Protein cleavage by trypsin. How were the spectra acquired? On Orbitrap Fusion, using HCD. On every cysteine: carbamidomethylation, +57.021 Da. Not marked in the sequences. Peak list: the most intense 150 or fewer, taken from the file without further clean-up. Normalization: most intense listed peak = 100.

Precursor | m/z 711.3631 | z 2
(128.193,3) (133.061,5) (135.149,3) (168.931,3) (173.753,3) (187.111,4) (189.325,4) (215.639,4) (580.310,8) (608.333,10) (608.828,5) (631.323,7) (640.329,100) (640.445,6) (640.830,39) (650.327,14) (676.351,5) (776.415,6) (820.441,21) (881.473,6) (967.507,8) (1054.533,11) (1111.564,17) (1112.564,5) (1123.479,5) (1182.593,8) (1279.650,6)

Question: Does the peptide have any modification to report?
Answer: Yes: oxidation on M13.

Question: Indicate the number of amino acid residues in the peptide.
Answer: A total of 15 residues.

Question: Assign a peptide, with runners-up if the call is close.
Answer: AAPAGSFGIASGM[Oxidation]LR
Confidence in the match: 99%

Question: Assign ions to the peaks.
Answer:
608.333 y13-CH4SO^2
631.323 y13-H2O^2
640.329 y13^2
640.830 y13^2 isotope
650.327 y6
820.441 y8
967.507 y9
1054.533 y10
1111.564 y11
1112.564 y11 isotope
1182.593 y12
1279.650 y13